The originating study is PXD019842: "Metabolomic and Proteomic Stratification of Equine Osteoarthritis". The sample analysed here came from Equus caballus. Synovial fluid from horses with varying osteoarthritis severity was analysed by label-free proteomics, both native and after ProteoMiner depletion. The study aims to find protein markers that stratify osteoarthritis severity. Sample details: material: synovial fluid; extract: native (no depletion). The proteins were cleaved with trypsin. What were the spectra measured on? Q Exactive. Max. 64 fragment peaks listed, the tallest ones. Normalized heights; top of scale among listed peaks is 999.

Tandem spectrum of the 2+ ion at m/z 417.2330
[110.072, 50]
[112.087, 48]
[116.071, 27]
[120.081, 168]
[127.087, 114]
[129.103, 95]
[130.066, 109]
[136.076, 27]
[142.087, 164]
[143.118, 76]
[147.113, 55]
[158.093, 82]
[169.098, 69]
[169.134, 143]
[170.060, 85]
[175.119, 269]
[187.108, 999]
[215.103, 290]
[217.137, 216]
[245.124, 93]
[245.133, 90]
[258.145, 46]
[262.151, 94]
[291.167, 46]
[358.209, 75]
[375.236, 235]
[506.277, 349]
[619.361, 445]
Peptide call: DVLMISR
Match confidence: 0.99
Modified residues: none
Elemental formula: C35H64N10O11S
Error: +4.5 ppm
Bond coverage: 5 of 6
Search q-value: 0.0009
Fragment ions: 112.09 -> imm. R-NH3 | 158.09 -> y1-NH3+ | 175.12 -> y1+ | 187.11 -> a2+ | 215.10 -> b2+ | 217.14 -> int LM-CO | 245.12 -> y2-NH3+ | 245.13 -> int LM | 262.15 -> y2+ | 358.21 -> y3-NH3+ | 375.24 -> y3+ | 506.28 -> y4+ | 619.36 -> y5+